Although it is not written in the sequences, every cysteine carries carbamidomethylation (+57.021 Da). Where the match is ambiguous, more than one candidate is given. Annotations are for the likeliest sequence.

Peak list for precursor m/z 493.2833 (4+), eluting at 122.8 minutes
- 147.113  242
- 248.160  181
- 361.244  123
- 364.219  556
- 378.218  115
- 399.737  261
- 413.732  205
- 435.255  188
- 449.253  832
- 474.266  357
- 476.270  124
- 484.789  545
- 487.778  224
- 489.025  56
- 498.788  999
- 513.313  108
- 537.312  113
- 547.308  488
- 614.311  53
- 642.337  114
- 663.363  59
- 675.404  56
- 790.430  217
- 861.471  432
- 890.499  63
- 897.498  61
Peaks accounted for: {"y1": 147.113, "y2": 248.160, "y3": 361.244, "b6(2+)": 378.218, "b7(2+)": 413.732, "b8(2+)": 449.253, "y4": 476.270, "y9(2+)": 487.778, "precursor-NH3(4+)": 489.025, "b9(2+)": 498.788, "y10(2+)": 537.312, "y5": 547.308, "b5": 642.337, "y6": 675.404, "y7": 790.430, "y8": 861.471, "b8": 897.498}
Plausible peptides: {"MRKPELAAVIADKADLTK": "near certain"}
Molecular formula: C86H152N24O26S | Theoretical neutral mass: 1969.1030 Da | Precursor error: +0.5 ppm | Explained intensity: 68% | Backbone bonds with an ion: 13 of 17 | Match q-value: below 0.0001 | Organism: Pseudomonas putida

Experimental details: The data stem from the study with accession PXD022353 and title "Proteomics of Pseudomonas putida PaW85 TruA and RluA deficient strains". The sample was obtained from Pseudomonas putida KT2440. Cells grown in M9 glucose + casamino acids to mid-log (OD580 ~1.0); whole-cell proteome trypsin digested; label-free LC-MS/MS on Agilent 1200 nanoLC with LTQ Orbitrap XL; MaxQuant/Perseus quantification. Recorded for this sample: strain: PaW85 (KT2440 isogenic); material: whole cells; genotype: truA deletion; medium: M9 glucose + casamino acids; time: mid-log phase. Digestion protease: trypsin. MS used: LTQ Orbitrap XL.